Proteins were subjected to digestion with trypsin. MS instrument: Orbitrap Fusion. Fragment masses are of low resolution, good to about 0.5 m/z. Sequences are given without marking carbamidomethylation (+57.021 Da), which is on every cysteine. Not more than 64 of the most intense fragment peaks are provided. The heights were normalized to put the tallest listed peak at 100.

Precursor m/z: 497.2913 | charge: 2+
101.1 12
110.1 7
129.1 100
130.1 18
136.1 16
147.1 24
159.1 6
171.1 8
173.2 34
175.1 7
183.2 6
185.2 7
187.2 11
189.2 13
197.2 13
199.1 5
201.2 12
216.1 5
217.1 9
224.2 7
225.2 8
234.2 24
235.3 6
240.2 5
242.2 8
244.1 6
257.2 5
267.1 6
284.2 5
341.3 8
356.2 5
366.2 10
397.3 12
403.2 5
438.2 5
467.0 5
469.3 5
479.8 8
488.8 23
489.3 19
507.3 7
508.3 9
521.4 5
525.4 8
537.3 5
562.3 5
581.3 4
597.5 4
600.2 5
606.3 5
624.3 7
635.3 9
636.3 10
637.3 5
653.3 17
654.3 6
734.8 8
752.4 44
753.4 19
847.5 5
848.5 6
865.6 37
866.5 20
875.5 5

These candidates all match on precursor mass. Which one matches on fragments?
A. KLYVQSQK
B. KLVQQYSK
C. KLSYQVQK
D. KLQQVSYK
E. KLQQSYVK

(B)

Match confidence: 99%
Ion assignments:
101.1 → a1
129.1 → y1-H2O
136.1 → immonium Y
147.1 → y1
216.1 → y2-H2O
217.1 → y2-NH3
224.2 → b2-H2O
225.2 → b2-NH3
234.2 → y2
242.2 → b2
341.3 → b3
397.3 → y3
469.3 → b4
507.3 → y4-H2O
508.3 → y4-NH3
525.4 → y4
597.5 → b5
635.3 → y5-H2O
636.3 → y5-NH3
637.3 → y5-NH3 M+1
653.3 → y5
654.3 → y5 M+1
752.4 → y6
753.4 → y6 M+1
848.5 → y7-NH3
865.6 → y7
866.5 → y7 M+1